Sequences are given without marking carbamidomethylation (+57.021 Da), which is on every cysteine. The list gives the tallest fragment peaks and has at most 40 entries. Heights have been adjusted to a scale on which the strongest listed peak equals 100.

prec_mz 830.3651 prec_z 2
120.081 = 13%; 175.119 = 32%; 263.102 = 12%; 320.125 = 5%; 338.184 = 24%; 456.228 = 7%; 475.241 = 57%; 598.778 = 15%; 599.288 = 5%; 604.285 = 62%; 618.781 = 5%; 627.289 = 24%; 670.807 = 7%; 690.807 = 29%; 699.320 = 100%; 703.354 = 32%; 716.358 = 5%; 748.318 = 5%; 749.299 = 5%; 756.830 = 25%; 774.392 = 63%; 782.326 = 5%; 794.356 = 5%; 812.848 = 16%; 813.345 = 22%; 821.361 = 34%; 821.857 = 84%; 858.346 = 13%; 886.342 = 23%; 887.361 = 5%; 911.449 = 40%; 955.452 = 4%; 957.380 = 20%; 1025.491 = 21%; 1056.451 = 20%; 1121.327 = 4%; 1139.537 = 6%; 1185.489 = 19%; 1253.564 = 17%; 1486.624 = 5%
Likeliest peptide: FDGSGGNNHAVEHYR (near certain, 99%)
PTMs: none; Molecular formula: C70H98N24O24; Theoretical neutral mass: 1658.7186 Da; Intensity explained: 91%; Precursor neutral mass: 1658.716 Da; Residues the ladder does not order: none
Fragment assignments: 175.119 -> y1 | 338.184 -> y2 | 475.241 -> y3 | 604.285 -> y4 | 703.354 -> y5 | 774.392 -> y6 | 911.449 -> y7 | 456.228 -> y7(2+) | 1025.491 -> y8 | 1139.537 -> y9 | 598.778 -> y10(2+) | 1253.564 -> y11 | 627.289 -> y11(2+) | 670.807 -> y12(2+) | 699.320 -> y13(2+) | 756.830 -> y14(2+) | 263.102 -> b2 | 320.125 -> b3 | 886.342 -> b9 | 957.380 -> b10 | 1056.451 -> b11 | 1185.489 -> b12 | 618.781 -> y11-NH3(2+) | 690.807 -> y13-NH3(2+) | 748.318 -> y14-NH3(2+) | 858.346 -> a9 | 821.361 -> p-H2O(2+) | 821.857 -> p-NH3(2+) | 120.081 -> immonium F

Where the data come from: Source species: Homo sapiens. Sample details: run type: fraction series; strain: Hep3B; material: cells; health: hepatocellular carcinoma; method: Q Exactive, data-dependent LC-MS/MS; fraction: fraction 20. Method used for fragmentation: HCD.